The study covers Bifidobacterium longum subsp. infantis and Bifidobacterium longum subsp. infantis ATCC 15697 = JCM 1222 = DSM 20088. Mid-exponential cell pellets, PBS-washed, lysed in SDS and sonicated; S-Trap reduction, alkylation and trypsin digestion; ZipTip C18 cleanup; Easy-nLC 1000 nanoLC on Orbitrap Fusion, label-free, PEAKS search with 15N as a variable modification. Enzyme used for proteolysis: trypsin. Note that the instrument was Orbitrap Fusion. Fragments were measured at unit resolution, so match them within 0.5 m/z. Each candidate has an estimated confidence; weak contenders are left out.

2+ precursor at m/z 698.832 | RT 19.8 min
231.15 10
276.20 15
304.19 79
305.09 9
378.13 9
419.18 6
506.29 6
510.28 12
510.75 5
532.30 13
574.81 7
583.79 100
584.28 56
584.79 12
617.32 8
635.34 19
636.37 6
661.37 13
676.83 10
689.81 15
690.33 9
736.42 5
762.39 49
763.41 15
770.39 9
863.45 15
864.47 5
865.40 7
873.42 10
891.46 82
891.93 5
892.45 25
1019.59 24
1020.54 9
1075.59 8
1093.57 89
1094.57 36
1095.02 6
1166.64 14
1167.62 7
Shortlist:
* TEFKETELDER [0.99]
Modified residues: none
Elemental formula: C59H93N15O24
Monoisotopic mass: 1395.6518 Da
Matched intensity: 79%
Bond coverage: 8 of 10
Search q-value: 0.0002
Assigned peaks:
231.15 10 b2
276.20 15 unassigned
304.19 79 y2
305.09 9 unassigned
378.13 9 b3
419.18 6 y3
506.29 6 b4
510.28 12 y8(2+)
510.75 5 unassigned
532.30 13 y4
574.81 7 y9-H2O(2+)
583.79 100 y9(2+)
584.28 56 unassigned
584.79 12 unassigned
617.32 8 b5-H2O
635.34 19 b5
636.37 6 b5 iso1
661.37 13 y5
676.83 10 unassigned
689.81 15 precursor-H2O(2+)
690.33 9 unassigned
736.42 5 b6
762.39 49 y6
763.41 15 y6 iso1
770.39 9 unassigned
863.45 15 unassigned
864.47 5 unassigned
865.40 7 b7
873.42 10 y7-H2O
891.46 82 y7
891.93 5 unassigned
892.45 25 unassigned
1019.59 24 y8
1020.54 9 y8 iso1
1075.59 8 b9-H2O
1093.57 89 b9
1094.57 36 b9 iso1
1095.02 6 unassigned
1166.64 14 y9
1167.62 7 y9 iso1